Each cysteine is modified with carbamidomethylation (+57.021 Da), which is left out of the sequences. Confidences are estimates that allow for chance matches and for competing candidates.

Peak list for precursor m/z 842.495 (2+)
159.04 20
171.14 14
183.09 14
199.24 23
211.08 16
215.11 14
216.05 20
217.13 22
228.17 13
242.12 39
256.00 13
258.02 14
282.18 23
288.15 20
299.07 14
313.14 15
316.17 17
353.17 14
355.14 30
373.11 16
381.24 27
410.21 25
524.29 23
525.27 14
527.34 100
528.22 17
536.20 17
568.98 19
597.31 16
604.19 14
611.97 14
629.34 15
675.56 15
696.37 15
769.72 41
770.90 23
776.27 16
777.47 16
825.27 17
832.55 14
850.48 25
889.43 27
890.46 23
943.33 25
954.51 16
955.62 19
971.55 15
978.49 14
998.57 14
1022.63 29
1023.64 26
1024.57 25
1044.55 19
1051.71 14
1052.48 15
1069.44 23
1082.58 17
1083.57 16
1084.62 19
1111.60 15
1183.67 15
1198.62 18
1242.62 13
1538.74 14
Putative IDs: unidentified

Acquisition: Derived from Homo sapiens. Sample conditions: strain: HEK293 Flp-In T-REx; material: whole cell lysate; medium: SILAC DMEM high glucose with 10% dialyzed FBS; time: 72 h after siRNA transfection; silac mix: TRABD siRNA versus non-targeting siRNA. The proteins underwent trypsin digestion. The fragmentation method was HCD, and the measurements were made on Orbitrap Ascend. The fragment scans are low resolution (about ±0.5 m/z).